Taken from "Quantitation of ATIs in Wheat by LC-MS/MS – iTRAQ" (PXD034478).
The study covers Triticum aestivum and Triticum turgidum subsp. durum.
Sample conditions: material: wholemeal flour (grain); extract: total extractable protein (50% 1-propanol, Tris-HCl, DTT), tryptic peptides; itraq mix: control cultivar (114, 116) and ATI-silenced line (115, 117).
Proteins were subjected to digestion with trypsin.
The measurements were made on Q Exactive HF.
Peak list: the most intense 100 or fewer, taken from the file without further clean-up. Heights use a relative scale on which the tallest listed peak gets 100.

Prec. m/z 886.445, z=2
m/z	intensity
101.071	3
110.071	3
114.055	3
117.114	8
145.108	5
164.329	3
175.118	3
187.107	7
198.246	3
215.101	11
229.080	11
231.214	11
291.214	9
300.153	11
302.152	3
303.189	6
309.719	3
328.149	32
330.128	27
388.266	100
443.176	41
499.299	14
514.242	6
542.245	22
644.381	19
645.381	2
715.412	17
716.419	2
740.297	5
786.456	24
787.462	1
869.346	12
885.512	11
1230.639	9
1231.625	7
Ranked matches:
1. (ac)-ADVDVDTEVAAGAQPK(itraq4), probability 0.99
Mods: acetylation on the N-terminus and an iTRAQ 4-plex tag on K16; Calculated mass: 1770.8758 Da; Matched intensity: 85%; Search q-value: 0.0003; Protein: 40S ribosomal protein S15 (TRITD_2Av1G124690, A0A9R1NSG3); Organism: Triticum turgidum; Precursor neutral mass: 1770.875 Da
Peak identities: 101.07 imm(Q) | 117.11 reporter | 145.11 intact tag | 187.11 int DV-CO | 215.10 int DV | 229.08 b2 | 291.21 y1 | 300.15 a3 | 328.15 b3 | 330.13 int DVD | 388.27 y2 | 443.18 b4 | 499.30 y3-NH3 | 542.25 b5 | 644.38 y5 | 645.38 y5 13C | 715.41 y6 | 716.42 y6 13C | 786.46 y7 | 787.46 y7 13C | 869.35 b8-H2O | 1230.64 y11